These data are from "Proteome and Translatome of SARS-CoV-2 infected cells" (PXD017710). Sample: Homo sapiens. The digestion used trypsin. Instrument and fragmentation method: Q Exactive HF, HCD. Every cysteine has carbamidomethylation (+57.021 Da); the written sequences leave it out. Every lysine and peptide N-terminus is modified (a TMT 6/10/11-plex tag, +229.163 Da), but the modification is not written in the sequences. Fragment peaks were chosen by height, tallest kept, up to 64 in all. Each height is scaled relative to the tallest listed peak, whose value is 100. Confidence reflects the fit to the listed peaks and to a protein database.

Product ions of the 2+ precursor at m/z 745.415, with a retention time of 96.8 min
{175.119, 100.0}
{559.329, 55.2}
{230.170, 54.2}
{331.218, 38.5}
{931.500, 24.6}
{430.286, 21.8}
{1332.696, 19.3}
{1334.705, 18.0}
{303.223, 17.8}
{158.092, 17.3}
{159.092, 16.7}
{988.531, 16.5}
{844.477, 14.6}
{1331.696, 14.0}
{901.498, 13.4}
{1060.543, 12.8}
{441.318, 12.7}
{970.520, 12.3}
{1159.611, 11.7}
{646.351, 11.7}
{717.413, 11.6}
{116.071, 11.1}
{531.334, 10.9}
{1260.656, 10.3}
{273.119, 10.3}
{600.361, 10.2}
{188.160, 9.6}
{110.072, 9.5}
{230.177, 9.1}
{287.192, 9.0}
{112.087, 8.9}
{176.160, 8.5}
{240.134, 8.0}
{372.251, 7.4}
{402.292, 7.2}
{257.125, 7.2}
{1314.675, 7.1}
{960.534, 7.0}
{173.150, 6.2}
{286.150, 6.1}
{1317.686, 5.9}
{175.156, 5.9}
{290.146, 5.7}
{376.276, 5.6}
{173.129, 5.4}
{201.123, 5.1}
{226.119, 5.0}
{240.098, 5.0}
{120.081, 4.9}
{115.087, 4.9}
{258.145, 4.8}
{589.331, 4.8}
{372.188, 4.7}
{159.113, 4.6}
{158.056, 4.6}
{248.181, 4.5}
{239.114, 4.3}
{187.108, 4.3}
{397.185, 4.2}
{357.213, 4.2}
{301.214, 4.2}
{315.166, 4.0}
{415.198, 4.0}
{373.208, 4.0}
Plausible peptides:
  TVEWVGSLVDR [99%]
PTMs: only the fixed ones
Formula: C64[13C]4H109N16[15N]O20
Theoretical neutral mass: 1488.8139 Da
Observed mass: 1488.815 Da
Order not shown by the fragments: W4-V5, L8-V9
Interpreted peaks:
{175.119, 100.0} = y1
{559.329, 55.2} = b3
{230.170, 54.2} = whole tag
{331.218, 38.5} = b1
{931.500, 24.6} = y8
{430.286, 21.8} = b2
{1332.696, 19.3} = ?
{1334.705, 18.0} = ?
{303.223, 17.8} = a1
{158.092, 17.3} = y1-NH3
{159.092, 16.7} = immonium W
{988.531, 16.5} = b7
{844.477, 14.6} = b5
{1331.696, 14.0} = ?
{901.498, 13.4} = b6
{1060.543, 12.8} = y9
{441.318, 12.7} = ?
{970.520, 12.3} = b7-H2O
{1159.611, 11.7} = y10
{646.351, 11.7} = y6
{717.413, 11.6} = ?
{116.071, 11.1} = ?
{531.334, 10.9} = a3
{1260.656, 10.3} = ?
{273.119, 10.3} = y2-NH3
{600.361, 10.2} = ?
{188.160, 9.6} = ?
{110.072, 9.5} = ?
{230.177, 9.1} = ?
{287.192, 9.0} = ?
{112.087, 8.9} = immonium R-NH3
{176.160, 8.5} = ?
{240.134, 8.0} = GSL-H2O internal
{372.251, 7.4} = ?
{402.292, 7.2} = a2
{257.125, 7.2} = ?
{1314.675, 7.1} = ?
{960.534, 7.0} = a7
{173.150, 6.2} = ?
{286.150, 6.1} = ?
{1317.686, 5.9} = ?
{175.156, 5.9} = ?
{290.146, 5.7} = y2
{376.276, 5.6} = ?
{173.129, 5.4} = SL-CO internal
{201.123, 5.1} = SL internal
{226.119, 5.0} = ?
{240.098, 5.0} = ?
{120.081, 4.9} = ?
{115.087, 4.9} = ?
{258.145, 4.8} = GSL internal
{589.331, 4.8} = y5
{372.188, 4.7} = y3-NH3
{159.113, 4.6} = ?
{158.056, 4.6} = ?
{248.181, 4.5} = ?
{239.114, 4.3} = ?
{187.108, 4.3} = ?
{397.185, 4.2} = VEW-H2O internal
{357.213, 4.2} = VGSL internal
{301.214, 4.2} = ?
{315.166, 4.0} = y6-NH3^2+
{415.198, 4.0} = VEW internal
{373.208, 4.0} = ?